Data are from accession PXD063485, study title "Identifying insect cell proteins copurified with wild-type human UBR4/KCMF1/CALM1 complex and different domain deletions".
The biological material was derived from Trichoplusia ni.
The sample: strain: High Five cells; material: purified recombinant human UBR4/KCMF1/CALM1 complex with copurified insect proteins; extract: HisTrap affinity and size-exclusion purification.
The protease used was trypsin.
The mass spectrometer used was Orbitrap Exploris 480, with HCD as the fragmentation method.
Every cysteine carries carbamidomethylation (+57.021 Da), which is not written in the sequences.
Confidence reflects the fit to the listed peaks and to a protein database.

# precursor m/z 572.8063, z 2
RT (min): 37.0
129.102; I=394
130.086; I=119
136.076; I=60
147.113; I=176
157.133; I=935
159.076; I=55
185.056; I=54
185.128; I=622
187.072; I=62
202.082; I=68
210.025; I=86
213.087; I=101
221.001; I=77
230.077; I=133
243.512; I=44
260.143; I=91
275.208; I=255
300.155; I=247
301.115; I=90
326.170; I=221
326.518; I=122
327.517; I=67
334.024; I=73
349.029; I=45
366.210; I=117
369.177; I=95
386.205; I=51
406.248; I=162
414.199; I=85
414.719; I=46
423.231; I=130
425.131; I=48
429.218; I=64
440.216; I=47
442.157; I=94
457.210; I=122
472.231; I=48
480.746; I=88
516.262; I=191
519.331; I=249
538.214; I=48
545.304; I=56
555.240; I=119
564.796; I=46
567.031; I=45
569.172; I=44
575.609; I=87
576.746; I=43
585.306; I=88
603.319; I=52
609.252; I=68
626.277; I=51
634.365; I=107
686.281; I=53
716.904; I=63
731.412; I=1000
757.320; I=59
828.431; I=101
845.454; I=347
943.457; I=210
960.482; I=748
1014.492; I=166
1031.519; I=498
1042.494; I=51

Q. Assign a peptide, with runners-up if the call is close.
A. LADNPDLMKK
Est. probability: 0.99
Runners-up: -

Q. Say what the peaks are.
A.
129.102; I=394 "y1-H2O"
130.086; I=119 "y1-NH3"
136.076; I=60 "unassigned"
147.113; I=176 "y1"
157.133; I=935 "a2"
159.076; I=55 "internal AD-CO"
185.056; I=54 "unassigned"
185.128; I=622 "b2"
187.072; I=62 "internal AD"
202.082; I=68 "internal DN-CO"
210.025; I=86 "unassigned"
213.087; I=101 "internal PD"
221.001; I=77 "unassigned"
230.077; I=133 "internal DN"
243.512; I=44 "unassigned"
260.143; I=91 "internal MK"
275.208; I=255 "y2"
300.155; I=247 "b3"
301.115; I=90 "internal ADN"
326.170; I=221 "internal PDL"
326.518; I=122 "unassigned"
327.517; I=67 "unassigned"
334.024; I=73 "unassigned"
349.029; I=45 "unassigned"
366.210; I=117 "y6^2"
369.177; I=95 "unassigned"
386.205; I=51 "a4"
406.248; I=162 "y3"
414.199; I=85 "b4"
414.719; I=46 "y7-NH3^2"
423.231; I=130 "y7^2"
425.131; I=48 "unassigned"
429.218; I=64 "unassigned"
440.216; I=47 "internal NPDL"
442.157; I=94 "internal DNPD"
457.210; I=122 "internal PDLM"
472.231; I=48 "y8-NH3^2"
480.746; I=88 "y8^2"
516.262; I=191 "y9^2"
519.331; I=249 "y4"
538.214; I=48 "unassigned"
545.304; I=56 "unassigned"
555.240; I=119 "unassigned"
564.796; I=46 "unassigned"
567.031; I=45 "unassigned"
569.172; I=44 "unassigned"
575.609; I=87 "unassigned"
576.746; I=43 "unassigned"
585.306; I=88 "internal PDLMK"
603.319; I=52 "unassigned"
609.252; I=68 "b6-NH3"
626.277; I=51 "b6"
634.365; I=107 "y5"
686.281; I=53 "unassigned"
716.904; I=63 "unassigned"
731.412; I=1000 "y6"
757.320; I=59 "unassigned"
828.431; I=101 "y7-NH3"
845.454; I=347 "y7"
943.457; I=210 "y8-NH3"
960.482; I=748 "y8"
1014.492; I=166 "y9-NH3"
1031.519; I=498 "y9"
1042.494; I=51 "unassigned"

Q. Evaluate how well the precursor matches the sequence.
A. Expected m/z 572.8052; deviation +2.0 ppm.

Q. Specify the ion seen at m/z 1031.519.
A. m/z 1031.519 represents y9, namely the last 9 residues (ADNPDLMKK), charge 1+.

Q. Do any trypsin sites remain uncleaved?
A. 1 altogether: after K9.

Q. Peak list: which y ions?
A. y1, y2, y3, y4, y5, y6, y7, y8 and y9.